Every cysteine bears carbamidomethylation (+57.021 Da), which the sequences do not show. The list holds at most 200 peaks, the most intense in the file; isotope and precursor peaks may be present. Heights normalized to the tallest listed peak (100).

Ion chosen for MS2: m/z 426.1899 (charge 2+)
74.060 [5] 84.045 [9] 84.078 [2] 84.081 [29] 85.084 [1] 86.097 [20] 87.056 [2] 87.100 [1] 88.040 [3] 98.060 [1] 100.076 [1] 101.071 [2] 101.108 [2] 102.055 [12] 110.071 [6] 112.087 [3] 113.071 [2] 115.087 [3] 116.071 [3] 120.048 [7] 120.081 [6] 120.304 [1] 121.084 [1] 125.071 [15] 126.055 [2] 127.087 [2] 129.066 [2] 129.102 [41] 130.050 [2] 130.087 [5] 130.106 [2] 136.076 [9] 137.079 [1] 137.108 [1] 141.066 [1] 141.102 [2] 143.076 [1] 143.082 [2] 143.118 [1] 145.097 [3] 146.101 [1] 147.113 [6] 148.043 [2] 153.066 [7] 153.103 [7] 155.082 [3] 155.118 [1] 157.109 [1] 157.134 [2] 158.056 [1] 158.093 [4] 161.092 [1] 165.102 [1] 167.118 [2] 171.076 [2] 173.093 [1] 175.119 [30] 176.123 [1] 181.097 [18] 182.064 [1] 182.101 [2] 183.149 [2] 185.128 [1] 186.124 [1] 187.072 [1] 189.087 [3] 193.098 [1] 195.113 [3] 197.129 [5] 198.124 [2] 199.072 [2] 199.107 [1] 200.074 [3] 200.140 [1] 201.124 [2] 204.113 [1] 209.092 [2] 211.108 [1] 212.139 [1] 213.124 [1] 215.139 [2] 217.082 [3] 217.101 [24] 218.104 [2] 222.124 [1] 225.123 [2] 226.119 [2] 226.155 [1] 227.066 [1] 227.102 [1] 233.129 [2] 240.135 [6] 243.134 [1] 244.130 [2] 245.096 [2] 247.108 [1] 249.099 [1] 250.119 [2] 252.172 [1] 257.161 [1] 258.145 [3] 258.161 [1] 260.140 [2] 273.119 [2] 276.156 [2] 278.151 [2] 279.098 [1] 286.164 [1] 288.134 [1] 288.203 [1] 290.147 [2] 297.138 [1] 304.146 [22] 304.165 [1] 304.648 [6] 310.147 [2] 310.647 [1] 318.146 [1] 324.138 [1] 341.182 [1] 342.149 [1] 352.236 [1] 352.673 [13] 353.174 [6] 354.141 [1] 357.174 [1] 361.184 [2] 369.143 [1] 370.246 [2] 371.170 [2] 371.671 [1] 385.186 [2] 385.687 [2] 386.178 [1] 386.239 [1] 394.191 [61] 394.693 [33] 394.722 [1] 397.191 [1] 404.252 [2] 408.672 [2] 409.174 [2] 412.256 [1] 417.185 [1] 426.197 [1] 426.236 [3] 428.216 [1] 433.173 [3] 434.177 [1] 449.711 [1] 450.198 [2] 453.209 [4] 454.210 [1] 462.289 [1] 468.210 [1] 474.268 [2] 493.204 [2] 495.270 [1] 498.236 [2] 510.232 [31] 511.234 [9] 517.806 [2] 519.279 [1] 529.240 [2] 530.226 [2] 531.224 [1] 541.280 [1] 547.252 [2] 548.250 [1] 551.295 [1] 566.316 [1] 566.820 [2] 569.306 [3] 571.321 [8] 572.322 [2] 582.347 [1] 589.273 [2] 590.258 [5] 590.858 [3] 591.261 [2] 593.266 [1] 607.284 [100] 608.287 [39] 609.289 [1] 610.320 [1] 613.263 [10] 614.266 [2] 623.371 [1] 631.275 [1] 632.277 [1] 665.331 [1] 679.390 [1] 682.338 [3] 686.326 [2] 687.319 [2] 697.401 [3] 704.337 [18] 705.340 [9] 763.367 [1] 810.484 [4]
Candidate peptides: {"M[Oxidation]PPGYDR": "99%"}
Elemental formula: C36H54N10O12S
Theoretical neutral mass: 850.3643 Da
Explained intensity: 57%
Bonds covered: 6 of 6
Ions assigned:
ion	m/z
y5	607.284
parent-CH4SO(2+)	394.191
y5 isotope	608.287
parent-CH4SO(2+) isotope	394.693
y4	510.232
y1	175.119
a2	217.101
y5(2+)	304.146
b2-CH4SO	181.097
y6	704.337
y6(2+)	352.673
b6-CH4SO	613.263
imm(Y)	136.076
y6 isotope	705.340
y4 isotope	511.234
a1	120.048
y6(2+) isotope	353.174
y5(2+) isotope	304.648
y5-NH3	590.258
y1-NH3	158.093
y3	453.209
imm(D)	88.040
int PG	155.082
int PGYD	433.173
int PP	195.113
imm(R-NH3)	112.087
b6-CH4SO isotope	614.266
b5-CH4SO	498.236
b2	245.096
int PP-CO	167.118
y2-NH3	273.119
int PG-CO	127.087
y6-H2O	686.326
a2 isotope	218.104
int PPGYD	530.226
b2-CH4SO isotope	182.101
y4-NH3	493.204
y5-NH3 isotope	591.261
y2	290.147
y5-H2O	589.273
y6-H2O isotope	687.319
b3-CH4SO	278.151
b3	342.149
parent-H2O(2+)	417.185
y5 2nd isotope	609.289
int PGY	318.146
b3-H2O	324.138
parent(2+)	426.197
y1 isotope	176.123
imm(Y) isotope	137.079
y4-NH3(2+)	247.108
int PGYD isotope	434.177
y3 isotope	454.210
int YD	279.098
y1-H2O	157.109
int PPGYD isotope	531.224

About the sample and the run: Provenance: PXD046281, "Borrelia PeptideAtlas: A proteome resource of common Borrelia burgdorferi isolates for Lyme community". Source species: Borreliella burgdorferi. Conditions of this sample: run type: fraction series; strain: B31-5A4; extract: total proteome, high pH reversed-phase fractionation; fraction: fraction 8.